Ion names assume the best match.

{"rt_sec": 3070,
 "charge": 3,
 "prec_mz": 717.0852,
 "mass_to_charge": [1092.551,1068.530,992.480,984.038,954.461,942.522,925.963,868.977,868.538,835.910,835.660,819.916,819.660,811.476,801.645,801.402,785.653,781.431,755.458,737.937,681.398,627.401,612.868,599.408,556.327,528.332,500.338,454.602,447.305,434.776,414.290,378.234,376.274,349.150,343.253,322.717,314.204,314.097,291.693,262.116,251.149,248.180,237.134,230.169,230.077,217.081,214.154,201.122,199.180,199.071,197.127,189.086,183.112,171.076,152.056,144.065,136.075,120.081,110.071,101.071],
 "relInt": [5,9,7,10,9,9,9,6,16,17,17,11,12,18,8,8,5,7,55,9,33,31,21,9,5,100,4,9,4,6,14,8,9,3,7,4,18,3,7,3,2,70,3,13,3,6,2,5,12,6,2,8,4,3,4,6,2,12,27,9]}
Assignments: y1 +K[+229.1629] 376.274; b1 +[+229.1629]-L 343.253; b4 +GIN 627.401; b5 +Q 755.458; b6 +I 868.538; a4 599.408; imm(Q) 101.071; imm(F) 120.081; imm(Y) 136.075; whole tag 230.169
Top hit: [+229.1629]-LGINQINPVYVDAFK[+229.1629]
Posterior probability: 90%
Mods: a TMT 6/10/11-plex tag on the N-terminus and a TMT 6/10/11-plex tag on K15; Chemical formula: C95[13C]8H163N21[15N]2O26; Monoisotopic mass: 2148.2349 Da; Backbone bonds with an ion: 5 of 14; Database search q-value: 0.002; Source protein: Cysteine protease ATG4A (ATG4A, Q8WYN0); Residues: 231-245; Observed mass: 2148.234 Da; Order not shown by the fragments: G2-N4, N7-F14

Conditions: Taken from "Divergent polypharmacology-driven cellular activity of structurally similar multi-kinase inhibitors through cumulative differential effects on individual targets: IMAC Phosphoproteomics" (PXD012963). The specimen is from Homo sapiens. The sample: strain: NCI-H1155; material: cells; health: lung cancer cell line; dose: 1 µM; time: 3 h; extract: IMAC phosphopeptide enrichment; tmt channels: DMSO vehicle, foretinib, cabozantinib (duplicates each). Protease used: trypsin. MS used: Q Exactive.